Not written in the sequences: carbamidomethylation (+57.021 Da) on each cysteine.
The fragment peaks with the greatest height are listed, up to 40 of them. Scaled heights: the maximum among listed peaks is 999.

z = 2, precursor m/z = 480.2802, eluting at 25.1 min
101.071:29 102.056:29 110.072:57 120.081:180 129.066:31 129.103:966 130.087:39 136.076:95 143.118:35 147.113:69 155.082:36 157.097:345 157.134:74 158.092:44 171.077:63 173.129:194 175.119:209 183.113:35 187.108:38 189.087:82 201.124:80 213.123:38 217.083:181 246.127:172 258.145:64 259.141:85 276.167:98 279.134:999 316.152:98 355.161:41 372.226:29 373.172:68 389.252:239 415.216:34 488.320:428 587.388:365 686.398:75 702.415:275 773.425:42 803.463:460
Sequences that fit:
  GVTDVVITR (very strong, 99%)
Monoisotopic mass: 958.5447 Da | Precursor error: +1.1 ppm | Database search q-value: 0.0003 | Organism: Homo sapiens | Precursor neutral mass: 958.546 Da
Annotated peaks:
175.12: y1+ +R
276.17: y2+ +T
389.25: y3+ +I
488.32: y4+ +V
587.39: y5+ +V
702.42: y6+ +D
803.46: y7+ +T
157.10: b2+ +GV
258.15: b3+ +T
373.17: b4+ +D
158.09: y1-NH3+
259.14: y2-NH3+
372.23: y3-NH3+
355.16: b4-H2O+
129.10: a2+
173.13: internal VT-CO
183.11: internal VT-H2O
189.09: internal TD-CO
201.12: internal VT
217.08: internal TD
316.15: internal VTD
415.22: internal VTDV

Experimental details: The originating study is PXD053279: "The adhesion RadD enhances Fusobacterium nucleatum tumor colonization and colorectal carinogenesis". In terms of species, the sample is from Homo sapiens. Proteolysis: trypsin. Acquisition: HCD on Q Exactive HF.